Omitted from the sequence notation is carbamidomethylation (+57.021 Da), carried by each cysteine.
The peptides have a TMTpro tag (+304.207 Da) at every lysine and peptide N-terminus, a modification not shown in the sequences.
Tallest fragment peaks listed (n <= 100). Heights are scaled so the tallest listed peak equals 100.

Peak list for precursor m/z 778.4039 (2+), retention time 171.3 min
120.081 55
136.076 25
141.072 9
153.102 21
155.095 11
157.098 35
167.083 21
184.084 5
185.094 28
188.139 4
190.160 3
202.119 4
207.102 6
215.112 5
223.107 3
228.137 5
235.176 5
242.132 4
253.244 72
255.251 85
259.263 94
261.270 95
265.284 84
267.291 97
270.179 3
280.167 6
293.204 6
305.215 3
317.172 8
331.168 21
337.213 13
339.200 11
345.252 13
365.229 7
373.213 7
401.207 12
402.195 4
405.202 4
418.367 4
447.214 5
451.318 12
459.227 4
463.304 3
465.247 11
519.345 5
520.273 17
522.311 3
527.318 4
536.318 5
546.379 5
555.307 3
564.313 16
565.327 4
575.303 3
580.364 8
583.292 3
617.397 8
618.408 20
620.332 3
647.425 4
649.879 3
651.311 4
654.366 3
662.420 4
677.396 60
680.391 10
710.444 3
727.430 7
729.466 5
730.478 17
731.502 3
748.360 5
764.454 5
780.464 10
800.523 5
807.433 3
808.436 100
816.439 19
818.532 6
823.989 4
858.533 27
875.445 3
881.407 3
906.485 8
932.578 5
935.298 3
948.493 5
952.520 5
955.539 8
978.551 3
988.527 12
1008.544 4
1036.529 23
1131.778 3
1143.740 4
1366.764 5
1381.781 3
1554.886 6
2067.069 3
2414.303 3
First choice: CVLMPMPSLGF [near certain, 99%]
Modified residues: only the fixed ones
Mass error: -0.0 ppm
Intensity explained: 21%
Organism: Cricetulus griseus
Specificity: one end was not made by the enzyme
Interpreted peaks:
223.107,y2+
520.273,y5+
651.311,y6+
748.360,y7+
465.247,b1+
564.313,b2+
677.396,b3+
808.436,b4+
1036.529,b6+
536.318,a2+
583.292,int PMPSLG
120.081,Imm-F
305.215,tag ion

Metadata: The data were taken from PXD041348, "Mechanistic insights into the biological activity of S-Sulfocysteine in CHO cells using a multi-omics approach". Sampled organism(s): Cricetulus griseus. Experimental condition: run type: fraction series; strain: CHO-K1 GS; material: cells; extract: tryptic peptides, high pH reversed-phase fraction; fraction: fraction 4. Digestion protease: trypsin. Which instrument? timsTOF Pro.